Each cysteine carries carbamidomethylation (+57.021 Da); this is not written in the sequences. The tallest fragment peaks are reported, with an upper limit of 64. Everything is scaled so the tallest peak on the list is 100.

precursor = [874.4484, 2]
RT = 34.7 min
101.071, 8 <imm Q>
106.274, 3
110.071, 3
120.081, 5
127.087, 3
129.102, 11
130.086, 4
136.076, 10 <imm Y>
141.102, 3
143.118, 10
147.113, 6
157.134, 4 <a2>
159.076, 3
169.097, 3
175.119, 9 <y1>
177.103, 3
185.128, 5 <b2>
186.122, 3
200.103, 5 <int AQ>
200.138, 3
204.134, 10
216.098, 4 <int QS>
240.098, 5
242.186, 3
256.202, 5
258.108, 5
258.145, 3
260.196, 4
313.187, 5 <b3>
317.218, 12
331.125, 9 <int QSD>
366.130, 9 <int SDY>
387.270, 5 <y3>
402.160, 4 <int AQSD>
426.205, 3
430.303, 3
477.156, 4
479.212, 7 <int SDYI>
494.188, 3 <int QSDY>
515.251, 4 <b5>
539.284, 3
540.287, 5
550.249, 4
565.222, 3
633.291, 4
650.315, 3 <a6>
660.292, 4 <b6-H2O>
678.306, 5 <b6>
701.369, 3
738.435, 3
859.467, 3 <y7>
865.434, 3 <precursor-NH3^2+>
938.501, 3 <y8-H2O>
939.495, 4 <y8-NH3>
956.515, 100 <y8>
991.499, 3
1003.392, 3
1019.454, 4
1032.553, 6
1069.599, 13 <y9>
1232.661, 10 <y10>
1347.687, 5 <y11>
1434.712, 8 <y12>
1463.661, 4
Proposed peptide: IAQSDYIPTQQDVLR picked at isotope +1
Confidence: 90%
Chemical formula: C76H123N21O26
Matched intensity: 60%
Observed mass: 1746.882 Da (M+1 peak)

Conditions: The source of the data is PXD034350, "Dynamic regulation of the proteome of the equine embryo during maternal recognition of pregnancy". In terms of species, the sample is from Equus caballus. Embryo samples concentrated on 10K Amicon filters, short SDS-PAGE, in-gel reduction, alkylation, LysC and trypsin digestion; nano-LC on a 50 cm C18 EasySpray column coupled to a Q Exactive HF-X, data-dependent acquisition, MaxQuant analysis. The sample: material: embryo (conceptus). Digestion enzyme: trypsin. Frag. method: HCD.